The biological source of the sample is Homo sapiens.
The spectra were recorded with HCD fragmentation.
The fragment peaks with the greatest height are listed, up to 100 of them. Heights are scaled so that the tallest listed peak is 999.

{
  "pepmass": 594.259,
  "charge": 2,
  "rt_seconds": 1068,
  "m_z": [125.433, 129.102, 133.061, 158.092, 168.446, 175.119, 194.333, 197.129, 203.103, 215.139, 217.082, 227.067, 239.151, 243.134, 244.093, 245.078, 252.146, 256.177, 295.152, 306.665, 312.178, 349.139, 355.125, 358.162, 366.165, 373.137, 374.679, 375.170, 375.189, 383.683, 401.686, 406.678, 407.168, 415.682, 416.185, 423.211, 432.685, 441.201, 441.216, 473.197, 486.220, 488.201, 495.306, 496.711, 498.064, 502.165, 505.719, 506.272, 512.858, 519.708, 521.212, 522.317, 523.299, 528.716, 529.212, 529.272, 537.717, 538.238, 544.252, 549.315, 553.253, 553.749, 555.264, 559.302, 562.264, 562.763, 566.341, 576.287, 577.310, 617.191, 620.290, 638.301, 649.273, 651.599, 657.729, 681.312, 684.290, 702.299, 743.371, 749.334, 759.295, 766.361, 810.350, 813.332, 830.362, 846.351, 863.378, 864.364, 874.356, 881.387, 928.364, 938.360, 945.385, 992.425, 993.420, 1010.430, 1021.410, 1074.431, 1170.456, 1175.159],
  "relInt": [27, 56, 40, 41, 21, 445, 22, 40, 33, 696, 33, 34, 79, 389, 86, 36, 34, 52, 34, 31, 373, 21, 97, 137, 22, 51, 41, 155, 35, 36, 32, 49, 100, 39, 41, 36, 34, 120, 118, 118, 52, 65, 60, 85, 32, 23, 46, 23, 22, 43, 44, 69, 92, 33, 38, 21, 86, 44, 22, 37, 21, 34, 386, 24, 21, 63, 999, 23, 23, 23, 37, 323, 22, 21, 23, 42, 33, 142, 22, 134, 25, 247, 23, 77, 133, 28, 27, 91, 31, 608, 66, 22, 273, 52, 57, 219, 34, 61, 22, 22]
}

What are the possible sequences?
LEDQM(+15.99)NEHR 99%

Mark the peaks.
ion	m/z
y(1)+	175.12
y(2)+	312.18
y(3)+	441.22
y(4)+	555.26
y(5)+	702.30
y(6)+	830.36
y(6)++	415.68
y(7)+	945.39
y(7)++	473.20
y(8)+	1074.43
y(8)++	537.72
b(2)+	243.13
b(3)+	358.16
b(4)+	486.22
y(1)-NH3+	158.09
y(2)-NH3+	295.15
y(3)-H2O+	423.21
y(4)-NH3+	538.24
y(5)-CH4SO+	638.30
y(5)-H2O+	684.29
y(6)-CH4SO+	766.36
y(6)-NH3+	813.33
y(6)-CH4SO++	383.68
y(6)-H2O++	406.68
y(6)-NH3++	407.17
y(7)-CH4SO+	881.39
y(7)-NH3+	928.36
y(8)-CH4SO+	1010.43
y(8)-CH4SO++	505.72
y(8)-H2O++	528.72
a(2)+	215.14
precursor-CH4SO++	562.26
int(ED-CO)	217.08
int(ED-H2O)	227.07
int(DQ)	244.09
int(ED)	245.08
int(EDQ-H2O)	355.13
int(EDQ)	373.14
y(6)++ isotope	416.19
y(8)-H2O++ isotope	529.21

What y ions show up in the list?
y1, y2, y3, y4, y5, y6, y7 and y8.

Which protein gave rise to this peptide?
Myosin-7 (MYH7, P12883), residues 1252 to 1260.

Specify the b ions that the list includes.
b2, b3 and b4.